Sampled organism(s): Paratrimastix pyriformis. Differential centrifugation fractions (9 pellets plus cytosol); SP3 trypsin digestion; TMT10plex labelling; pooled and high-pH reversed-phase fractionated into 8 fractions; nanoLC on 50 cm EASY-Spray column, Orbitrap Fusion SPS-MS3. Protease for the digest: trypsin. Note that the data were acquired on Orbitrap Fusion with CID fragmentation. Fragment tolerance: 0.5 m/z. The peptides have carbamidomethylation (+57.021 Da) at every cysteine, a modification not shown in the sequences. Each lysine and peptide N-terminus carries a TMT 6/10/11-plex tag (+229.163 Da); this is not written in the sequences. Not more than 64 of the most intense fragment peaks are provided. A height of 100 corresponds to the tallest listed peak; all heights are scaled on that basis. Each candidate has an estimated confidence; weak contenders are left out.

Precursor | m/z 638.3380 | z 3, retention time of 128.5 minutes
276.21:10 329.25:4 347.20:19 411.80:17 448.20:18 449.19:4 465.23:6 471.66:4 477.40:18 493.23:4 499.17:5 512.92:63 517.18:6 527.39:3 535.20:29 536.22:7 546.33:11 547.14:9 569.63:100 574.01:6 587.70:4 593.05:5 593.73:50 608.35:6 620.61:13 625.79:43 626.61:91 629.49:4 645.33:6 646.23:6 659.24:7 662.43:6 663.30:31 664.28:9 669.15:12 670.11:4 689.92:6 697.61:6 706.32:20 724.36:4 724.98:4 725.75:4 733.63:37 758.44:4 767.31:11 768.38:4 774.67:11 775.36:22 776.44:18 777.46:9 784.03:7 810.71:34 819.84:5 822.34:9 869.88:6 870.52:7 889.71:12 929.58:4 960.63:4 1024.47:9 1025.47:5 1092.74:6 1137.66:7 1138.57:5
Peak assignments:
- y2, 276.21
- y3, 347.20
- y4, 448.20
- y5, 535.20
- y6, 663.30
- y9, 960.63
- y10++, 574.01
- b5, 767.31
- b6++, 477.40
- b7, 1024.47
- b7++, 512.92
- b8, 1137.66
- b8++, 569.63
- b9++, 625.79
- b10++, 689.92
- b11++, 733.63
- b12++, 784.03
- b14++, 869.88
- y3-H2O, 329.25
- y6-H2O, 645.33
- y7-H2O, 758.44
- b11-H2O++, 724.36
- b13-H2O++, 810.71
- y4 M+1, 449.19
- y5 M+1, 536.22
- y6 M+1, 664.28
- b5 M+1, 768.38
- b7 M+1, 1025.47
- b8 M+1, 1138.57
Rank 1: DTSYAWALIQSTATR
Est. probability: 0.99
Modifications: only the fixed ones | Elemental formula: C82[13C]4H134N21[15N]O27 | Calculated mass: 1911.9893 Da | Error: +1.5 ppm | Matched intensity: 55% | Backbone bonds with an ion: 10 of 14 | Protein match: VPS13-like middle region domain-containing protein (PAPYR_8520, A0ABQ8UDX8) | Location: 517-531 | Organism: Paratrimastix pyriformis | Residues whose order the peaks leave open: D1-A5